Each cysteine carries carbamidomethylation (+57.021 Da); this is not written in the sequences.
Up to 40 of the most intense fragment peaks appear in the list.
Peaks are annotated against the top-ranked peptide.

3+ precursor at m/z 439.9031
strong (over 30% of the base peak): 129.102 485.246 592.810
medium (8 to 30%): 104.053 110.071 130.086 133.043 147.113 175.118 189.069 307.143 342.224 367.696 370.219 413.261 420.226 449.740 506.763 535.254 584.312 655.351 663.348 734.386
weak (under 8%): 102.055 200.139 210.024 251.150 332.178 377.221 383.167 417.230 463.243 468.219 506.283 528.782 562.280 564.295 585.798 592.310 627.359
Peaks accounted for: y1 (147.113), y2 (307.143), y3 (420.226), y4 (535.254), y5 (663.348), y5++ (332.178), y6 (734.386), y6++ (367.696), y7++ (417.230), b3 (370.219), b4 (485.246), b5 (584.312), b6 (655.351), b8++ (449.740), b9++ (506.283), y1-H2O (129.102), y1-NH3 (130.086), b4-NH3 (468.219), a3 (342.224), a6 (627.359), AK internal (200.139), imm. C(cam) (133.043)
Best hit: RVNDVAKDICK
Estimated confidence: 0.99
Next best: none close
Mods: only the fixed ones; Chemical formula: C54H96N18O18S; Calculated mass: 1316.6871 Da; Error: +0.3 ppm; Matched intensity: 71%; Protein match: Trifunctional UDP-glucose 4,6-dehydratase/UDP-4-keto-6-deoxy-D-glucose 3,5-epimerase/UDP-4-keto-L-rhamnose-reductase RHM1 (RHM1, Q9SYM5); Location: 257-267; Protein's organism: Arabidopsis thaliana; Observed mass: 1316.687 Da; Residues whose order the peaks leave open: R1-N3

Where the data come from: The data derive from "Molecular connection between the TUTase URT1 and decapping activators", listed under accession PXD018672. Sample: Arabidopsis thaliana.